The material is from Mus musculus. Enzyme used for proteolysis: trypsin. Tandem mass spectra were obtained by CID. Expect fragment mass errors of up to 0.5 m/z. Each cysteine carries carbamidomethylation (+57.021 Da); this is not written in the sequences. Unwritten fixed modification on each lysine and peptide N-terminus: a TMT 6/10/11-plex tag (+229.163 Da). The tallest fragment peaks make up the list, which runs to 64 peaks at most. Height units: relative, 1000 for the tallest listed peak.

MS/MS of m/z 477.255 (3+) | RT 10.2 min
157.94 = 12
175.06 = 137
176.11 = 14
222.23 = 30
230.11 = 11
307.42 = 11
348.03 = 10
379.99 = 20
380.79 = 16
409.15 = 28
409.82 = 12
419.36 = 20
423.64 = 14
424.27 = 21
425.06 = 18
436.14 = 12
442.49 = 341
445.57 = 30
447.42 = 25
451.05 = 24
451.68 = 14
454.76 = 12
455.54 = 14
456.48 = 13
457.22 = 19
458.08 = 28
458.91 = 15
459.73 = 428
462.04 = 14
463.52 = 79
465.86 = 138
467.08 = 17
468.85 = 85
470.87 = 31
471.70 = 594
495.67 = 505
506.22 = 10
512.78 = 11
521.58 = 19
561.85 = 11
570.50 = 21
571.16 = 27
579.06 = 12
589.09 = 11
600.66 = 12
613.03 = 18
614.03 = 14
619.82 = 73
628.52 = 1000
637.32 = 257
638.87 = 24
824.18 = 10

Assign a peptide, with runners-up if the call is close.
GRYPNHSVDR, 0.95

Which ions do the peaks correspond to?
175.06 → y1
222.23 → b2 2+
409.15 → b5 2+
571.16 → b8 2+
628.52 → b9 2+
468.85 → b6-H2O 2+
471.70 → precursor-H2O 3+

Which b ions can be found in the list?
b2, b5, b8 and b9.

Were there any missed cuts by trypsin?
The count is 1, after R2.

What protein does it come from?
Scaffold attachment factor B1 (Safb, D3YXK2), residues 777 to 786.

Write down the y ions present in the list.
y1.